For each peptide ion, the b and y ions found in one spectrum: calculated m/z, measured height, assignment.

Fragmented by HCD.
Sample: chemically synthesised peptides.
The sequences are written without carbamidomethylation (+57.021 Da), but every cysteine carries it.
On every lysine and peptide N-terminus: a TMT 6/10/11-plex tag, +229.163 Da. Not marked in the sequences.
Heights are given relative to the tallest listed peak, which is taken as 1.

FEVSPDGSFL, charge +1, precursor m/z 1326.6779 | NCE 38
279.170,0.02 [y2]
377.239,0.29 [b1]
506.281,1.00 [b2]
605.350,0.32 [b3]
635.304,0.03 [y6]
692.382,0.20 [b4]
904.461,0.09 [b6]
961.483,0.02 [b7]
1048.515,0.02 [b8]

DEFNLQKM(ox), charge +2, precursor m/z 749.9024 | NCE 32
166.053,0.01 [y1]
345.197,0.38 [b1]
474.240,0.42 [b2]
523.311,0.10 [y2]
621.308,0.23 [b3]
651.370,0.10 [y3]
667.379,1.00 [b7^2+]
735.351,0.53 [b4]
764.454,0.06 [y4]
848.435,0.38 [b5]
878.497,0.07 [y5]
976.494,0.38 [b6]
1025.565,0.07 [y6]
1154.608,0.05 [y7]

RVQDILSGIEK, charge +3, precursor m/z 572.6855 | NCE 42
193.639,0.03 [b1^2+]
307.203,0.05 [b3^2+]
364.716,1.00 [b4^2+]
376.276,0.23 [y1]
386.271,0.02 [b1]
421.258,0.12 [b5^2+]
477.800,0.08 [b6^2+]
485.340,0.03 [b2]
505.318,0.27 [y2]
521.316,0.04 [b7^2+]
549.827,0.07 [b8^2+]
613.398,0.02 [b3]
618.402,0.04 [y3]
670.890,0.01 [b10^2+]
675.424,0.11 [y4]
728.425,0.16 [b4]
762.456,0.17 [y5]
841.509,0.05 [b5]
875.540,0.04 [y6]
954.593,0.01 [b6]
988.624,0.02 [y7]
1098.647,0.04 [b8]

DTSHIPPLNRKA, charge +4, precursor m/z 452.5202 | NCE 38
309.869,0.02 [y6^3+]
335.672,0.16 [b4^2+]
342.220,0.04 [y7^3+]
345.197,0.10 [b1]
359.232,0.01 [y4^2+]
392.214,0.01 [b5^2+]
415.774,0.03 [y5^2+]
446.245,0.11 [b2]
447.313,0.04 [y2]
464.301,0.43 [y6^2+]
512.827,1.00 [y7^2+]
533.277,0.50 [b3]
569.369,0.04 [y8^2+]
670.336,0.15 [b4]
927.594,0.03 [y6]

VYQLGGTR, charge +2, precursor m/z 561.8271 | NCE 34
175.119,0.55 [y1]
329.239,0.56 [b1]
390.210,0.15 [y4]
492.302,0.29 [b2]
503.294,0.19 [y5]
620.361,0.67 [b3]
631.352,0.20 [y6]
733.445,0.42 [b4]
790.466,0.38 [b5]
794.416,1.00 [y7]
847.488,0.36 [b6]
948.535,0.28 [b7]

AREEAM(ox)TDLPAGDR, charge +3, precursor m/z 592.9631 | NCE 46
175.119,1.00 [y1]
229.158,0.16 [b2^2+]
258.132,0.11 [y5^2+]
290.146,0.03 [y2]
293.679,0.12 [b3^2+]
301.207,0.10 [b1]
347.167,0.12 [y3]
358.200,0.32 [b4^2+]
393.719,0.10 [b5^2+]
418.204,0.29 [y4]
457.308,0.02 [b2]
467.237,0.03 [b6^2+]
515.257,0.77 [y5]
575.274,0.14 [b8^2+]
628.341,0.73 [y6]
631.816,0.01 [b9^2+]
680.342,0.02 [b10^2+]
715.394,0.08 [b4]
743.368,0.33 [y7]
744.372,0.17 [b12^2+]
786.431,0.05 [b5]
844.416,0.08 [y8]
1149.541,0.02 [b8]

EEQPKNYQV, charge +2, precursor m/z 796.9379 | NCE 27
246.145,0.04 [y2]
359.213,0.26 [b1]
488.255,0.35 [b2]
535.816,0.16 [b5^2+]
592.837,0.22 [b6^2+]
616.314,0.44 [b3]
674.369,0.50 [b7^2+]
738.398,1.00 [b8^2+]
977.562,0.28 [y6]
1105.620,0.14 [y7]
1234.663,0.09 [y8]

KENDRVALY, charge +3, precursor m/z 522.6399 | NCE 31
182.081,0.53 [y1]
294.218,0.18 [b1^2+]
295.165,0.20 [y2]
358.739,0.22 [b2^2+]
415.760,0.09 [b3^2+]
465.271,0.07 [y4]
473.274,1.00 [b4^2+]
551.324,0.11 [b5^2+]
600.859,0.13 [b6^2+]
621.372,0.60 [y5]
636.377,0.49 [b7^2+]
692.919,0.49 [b8^2+]
736.399,0.09 [y6]
850.442,0.18 [y7]
979.484,0.18 [y8]

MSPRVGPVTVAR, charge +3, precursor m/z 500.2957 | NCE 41
175.119,1.00 [y1]
246.156,0.12 [y2]
321.700,0.08 [y6^2+]
345.224,0.12 [y3]
350.211,0.01 [y7^2+]
351.202,0.32 [b4^2+]
361.211,0.31 [b1]
400.736,0.02 [b5^2+]
429.247,0.34 [b6^2+]
446.272,0.50 [y4]
448.243,0.85 [b2]
477.773,0.06 [b7^2+]
526.322,0.15 [y10^2+]
527.307,0.28 [b8^2+]
545.341,0.28 [y5]
569.838,0.16 [y11^2+]
577.831,0.50 [b9^2+]
627.366,0.16 [b10^2+]
642.393,0.44 [y6]
662.884,0.16 [b11^2+]
699.415,0.76 [y7]
701.397,0.04 [b4]
798.483,0.39 [y8]
800.465,0.02 [b5]
857.486,0.01 [b6]
954.539,0.02 [b7]
1053.608,0.02 [b8]
1154.655,0.04 [b9]

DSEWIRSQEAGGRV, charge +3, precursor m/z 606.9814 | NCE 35
345.197,0.40 [b1]
459.267,0.60 [y5]
508.772,0.40 [b6^2+]
561.272,1.00 [b3]
588.310,0.40 [y6]
616.317,0.20 [b8^2+]
629.836,0.60 [y11^2+]
680.838,0.80 [b9^2+]
716.369,0.40 [y7]
737.873,0.80 [y13^2+]
744.868,0.40 [b11^2+]
747.351,0.80 [b4]
773.378,0.60 [b12^2+]
803.401,0.40 [y8]
860.435,0.20 [b5]

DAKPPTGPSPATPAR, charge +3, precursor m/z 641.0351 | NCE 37
175.119,0.65 [y1]
246.156,0.02 [y2]
306.677,0.09 [y6^2+]
343.209,0.21 [y3]
345.197,0.47 [b1]
350.193,0.01 [y7^2+]
387.250,1.00 [b3^2+]
398.719,0.02 [y8^2+]
416.234,0.23 [b2]
427.230,0.06 [y9^2+]
435.776,0.39 [b4^2+]
444.257,0.07 [y4]
484.302,0.02 [b5^2+]
515.294,0.05 [y5]
526.280,0.06 [y11^2+]
534.826,0.54 [b6^2+]
563.337,0.53 [b7^2+]
574.807,0.53 [y12^2+]
611.863,0.05 [b8^2+]
612.346,0.38 [y6]
655.379,0.57 [b9^2+]
699.378,0.09 [y7]
703.906,0.04 [b10^2+]
739.424,0.31 [b11^2+]
753.435,0.11 [y13^2+]
773.492,0.27 [b3]
788.954,0.33 [y14^2+]
789.948,0.34 [b12^2+]
796.431,0.28 [y8]
838.475,0.03 [b13^2+]
853.453,0.38 [y9]
870.545,0.01 [b4]
873.993,0.15 [b14^2+]
954.500,0.12 [y10]
1051.553,0.20 [y11]
1068.645,0.02 [b6]
1125.667,0.03 [b7]
1148.606,0.64 [y12]
1309.752,0.02 [b9]

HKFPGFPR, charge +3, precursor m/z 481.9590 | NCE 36
175.119,0.51 [y1]
184.118,0.02 [b1^2+]
210.124,0.02 [y3^2+]
272.172,0.27 [y2]
287.161,0.06 [y5^2+]
362.747,0.69 [b2^2+]
367.229,0.33 [b1]
419.240,0.05 [y3]
436.281,0.80 [b3^2+]
476.262,0.14 [y4]
484.808,0.05 [b4^2+]
513.318,1.00 [b5^2+]
539.324,0.57 [y7^2+]
586.853,0.75 [b6^2+]
720.383,0.41 [y6]
724.487,0.03 [b2]
871.555,0.06 [b3]
1025.630,0.02 [b5]
1077.641,0.08 [y7]
1172.698,0.01 [b6]

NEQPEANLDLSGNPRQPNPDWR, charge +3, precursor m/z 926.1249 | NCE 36
175.119,0.11 [y1]
344.164,0.04 [y5^2+]
344.213,0.09 [b1]
361.198,1.00 [y2]
473.256,0.15 [b2]
583.297,0.03 [y9^2+]
601.314,0.28 [b3]
698.367,0.01 [b4]
712.345,0.01 [y12^2+]
768.887,0.18 [y13^2+]
784.374,0.08 [y6]
826.400,0.01 [y14^2+]
827.410,0.07 [b5]
898.447,0.06 [b6]
912.432,0.03 [y7]
932.971,0.02 [b15^2+]
975.482,0.03 [y17^2+]
997.000,0.02 [b16^2+]
1012.490,0.07 [b7]
1088.530,0.09 [y19^2+]
1102.548,0.04 [b18^2+]
1125.574,0.02 [b8]
1152.559,0.02 [y20^2+]
1208.588,0.35 [b20^2+]
1217.081,0.02 [y21^2+]
1240.601,0.12 [b9]
1301.628,0.02 [b21^2+]
1353.685,0.01 [b10]
1611.781,0.02 [b13]

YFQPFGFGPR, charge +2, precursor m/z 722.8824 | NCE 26
175.119,0.20 [y1]
272.172,0.04 [y2]
329.193,0.06 [y3]
393.234,0.84 [b1]
533.283,0.08 [y5]
540.302,0.40 [b2]
668.361,1.00 [b3]
680.352,0.09 [y6]
777.404,0.93 [y7]
905.463,0.36 [y8]
912.482,0.18 [b5]
969.503,0.23 [b6]
1052.531,0.79 [y9]
1116.572,0.41 [b7]
1173.593,0.26 [b8]